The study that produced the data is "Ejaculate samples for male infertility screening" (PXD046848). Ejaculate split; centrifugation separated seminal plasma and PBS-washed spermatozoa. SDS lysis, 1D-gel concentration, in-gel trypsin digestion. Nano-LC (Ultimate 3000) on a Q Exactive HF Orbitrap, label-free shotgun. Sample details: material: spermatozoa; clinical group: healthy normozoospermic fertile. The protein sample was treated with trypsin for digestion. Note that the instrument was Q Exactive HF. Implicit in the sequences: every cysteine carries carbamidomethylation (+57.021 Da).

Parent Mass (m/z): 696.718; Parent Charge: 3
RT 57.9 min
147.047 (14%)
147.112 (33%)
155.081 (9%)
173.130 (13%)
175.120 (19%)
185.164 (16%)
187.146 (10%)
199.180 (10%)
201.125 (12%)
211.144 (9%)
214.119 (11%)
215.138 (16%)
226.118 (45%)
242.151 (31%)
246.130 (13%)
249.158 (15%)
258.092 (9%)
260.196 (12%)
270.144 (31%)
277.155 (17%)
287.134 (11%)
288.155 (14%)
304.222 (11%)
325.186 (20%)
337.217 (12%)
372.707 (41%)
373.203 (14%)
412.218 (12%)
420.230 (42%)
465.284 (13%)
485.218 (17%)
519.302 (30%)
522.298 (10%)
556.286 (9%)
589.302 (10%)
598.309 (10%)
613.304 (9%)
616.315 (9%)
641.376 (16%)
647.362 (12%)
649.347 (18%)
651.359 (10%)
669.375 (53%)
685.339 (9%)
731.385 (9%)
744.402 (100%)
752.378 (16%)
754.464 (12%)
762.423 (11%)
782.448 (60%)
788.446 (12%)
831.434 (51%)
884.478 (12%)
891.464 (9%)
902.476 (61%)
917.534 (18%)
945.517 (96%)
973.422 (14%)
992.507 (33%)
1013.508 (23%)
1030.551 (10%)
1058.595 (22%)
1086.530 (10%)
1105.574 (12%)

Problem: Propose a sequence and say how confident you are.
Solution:
  ITLHGFIYLQASPQVCLK: 99%

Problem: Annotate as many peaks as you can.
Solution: 147.112 y1, 260.196 y2, 420.230 y3, 519.302 y4, 647.362 y5, 744.402 y6, 372.707 y6²⁺, 831.434 y7, 902.476 y8, 1030.551 y9, 215.138 b2, 465.284 b4, 522.298 b5, 669.375 b6, 782.448 b7, 945.517 b8, 1058.595 b9, 884.478 y8-H2O, 1013.508 y9-NH3, 651.359 b6-H2O, 187.146 a2, 641.376 a6, 754.464 a7, 226.118 internal PQ, 242.151 internal LQ, 249.158 internal IY-CO, 277.155 internal IY, 287.134 internal QAS, 325.186 internal PQV, 412.218 internal SPQV, 485.218 internal PQVC

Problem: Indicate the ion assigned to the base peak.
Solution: The identity of the m/z 744.402 peak is y6: the last 6 residues (PQVCLK), charge 1+.

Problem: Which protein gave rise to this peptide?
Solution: Deoxyguanosine kinase, mitochondrial (DGUOK, Q16854), residues 184 to 201.